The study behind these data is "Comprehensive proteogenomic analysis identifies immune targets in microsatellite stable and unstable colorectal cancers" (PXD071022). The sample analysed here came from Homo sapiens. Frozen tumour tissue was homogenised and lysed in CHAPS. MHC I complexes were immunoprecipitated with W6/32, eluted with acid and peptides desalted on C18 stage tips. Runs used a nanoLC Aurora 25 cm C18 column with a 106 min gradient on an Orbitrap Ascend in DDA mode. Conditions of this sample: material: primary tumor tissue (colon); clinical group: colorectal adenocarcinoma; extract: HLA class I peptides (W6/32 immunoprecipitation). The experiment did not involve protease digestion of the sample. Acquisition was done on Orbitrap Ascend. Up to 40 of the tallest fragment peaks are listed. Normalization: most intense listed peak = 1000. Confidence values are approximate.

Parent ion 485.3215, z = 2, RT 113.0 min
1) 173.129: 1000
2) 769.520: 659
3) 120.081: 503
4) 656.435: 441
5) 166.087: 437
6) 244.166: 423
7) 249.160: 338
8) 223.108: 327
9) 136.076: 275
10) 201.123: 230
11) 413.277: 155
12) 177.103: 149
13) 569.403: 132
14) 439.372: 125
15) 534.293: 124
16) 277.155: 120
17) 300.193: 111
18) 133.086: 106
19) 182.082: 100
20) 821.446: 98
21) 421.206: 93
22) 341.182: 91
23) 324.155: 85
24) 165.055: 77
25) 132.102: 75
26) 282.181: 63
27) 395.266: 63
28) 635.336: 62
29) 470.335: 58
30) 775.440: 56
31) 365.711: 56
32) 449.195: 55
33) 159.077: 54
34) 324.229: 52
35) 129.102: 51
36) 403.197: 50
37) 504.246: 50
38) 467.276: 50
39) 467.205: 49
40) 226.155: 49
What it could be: {"SLLSVLLPK": 0.75, "SLLSVLIPK": 0.25}
Mass alone cannot separate the I and L versions.
Labelled peaks (first sequence):
129.102	y1-18
173.129	a2
201.123	b2
226.155	y2-18
244.166	y2
282.181	int. LSV-18
300.193	int. LSV
324.229	int. LLP
413.277	int. LLSV
470.335	y4
569.403	y5
656.435	y6
769.520	y7